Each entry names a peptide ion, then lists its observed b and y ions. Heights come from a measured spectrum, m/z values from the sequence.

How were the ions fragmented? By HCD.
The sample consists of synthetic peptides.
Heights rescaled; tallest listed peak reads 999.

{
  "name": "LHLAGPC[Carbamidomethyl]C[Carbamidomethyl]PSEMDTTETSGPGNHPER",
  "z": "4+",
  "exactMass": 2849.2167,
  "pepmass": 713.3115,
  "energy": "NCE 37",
  "moz": [175.119, 251.150, 295.176, 364.234, 375.192, 401.214, 403.699, 432.210, 435.271, 455.207, 475.726, 492.293, 526.249, 538.273, 589.346, 590.771, 641.295, 652.316, 691.818, 709.338, 749.376, 806.390, 814.852, 863.412, 909.407, 922.889, 950.444, 971.416, 1051.492, 1180.534, 1222.534, 1281.582, 1382.630, 1497.656],
  "ab": [295, 673, 84, 500, 75, 999, 192, 159, 255, 52, 135, 884, 101, 324, 88, 72, 81, 165, 99, 145, 362, 442, 59, 581, 266, 54, 568, 172, 488, 210, 69, 180, 114, 70],
  "label": ["y1", "b2", "b6^2", "b3", "b7^2", "y3", "y7^2", "y8^2", "b4", "b8^2", "y9^2", "b5", "y10^2", "y4", "b6", "y11^2", "y12^2", "y5", "y13^2", "y6", "b7", "y7", "y15^2", "y8", "b8", "y17^2", "y9", "y18^2", "y10", "y11", "b11", "y12", "y13", "y14"]
}

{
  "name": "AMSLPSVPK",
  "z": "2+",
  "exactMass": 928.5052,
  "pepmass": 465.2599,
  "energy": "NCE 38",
  "moz": [147.113, 203.085, 244.166, 264.163, 290.117, 343.234, 403.201, 430.266, 527.319, 640.403, 727.435, 858.475],
  "ab": [124, 198, 999, 56, 107, 84, 3, 37, 376, 37, 113, 8],
  "label": ["y1", "b2", "y2", "y5^2", "b3", "y3", "b4", "y4", "y5", "y6", "y7", "y8"]
}

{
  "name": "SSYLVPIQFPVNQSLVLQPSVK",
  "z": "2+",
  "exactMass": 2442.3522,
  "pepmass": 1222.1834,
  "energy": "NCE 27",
  "moz": [147.113, 246.181, 333.213, 338.135, 430.266, 451.219, 550.287, 558.325, 647.340, 671.409, 704.912, 760.424, 770.477, 778.446, 842.475, 883.561, 888.483, 947.543, 970.593, 1035.551, 1098.652, 1212.695, 1311.763, 1408.816, 1473.774, 1555.884, 1683.943, 1797.027, 1894.080],
  "ab": [18, 20, 26, 192, 994, 464, 363, 208, 91, 287, 49, 84, 121, 67, 40, 46, 136, 814, 92, 201, 46, 93, 41, 999, 20, 372, 141, 22, 350],
  "label": ["y1", "y2", "y3", "b3", "y4", "b4", "b5", "y5", "b6", "y6", "y13^2", "b7", "y7", "y14^2", "y15^2", "y8", "b8", "y17^2", "y9", "b9", "y10", "y11", "y12", "y13", "b13", "y14", "y15", "y16", "y17"]
}

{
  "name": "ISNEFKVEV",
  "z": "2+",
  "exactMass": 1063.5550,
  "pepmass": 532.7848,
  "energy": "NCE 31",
  "moz": [118.086, 201.123, 247.129, 315.166, 346.197, 432.727, 444.209, 474.292, 591.277, 621.361, 719.372, 750.403, 818.441, 864.446, 947.483, 951.478],
  "ab": [434, 762, 78, 66, 66, 21, 170, 608, 138, 678, 89, 244, 212, 475, 163, 999],
  "label": ["y1", "b2", "y2", "b3", "y3", "y7^2", "b4", "y4", "b5", "y5", "b6", "y6", "b7", "y7", "b8", "y8"]
}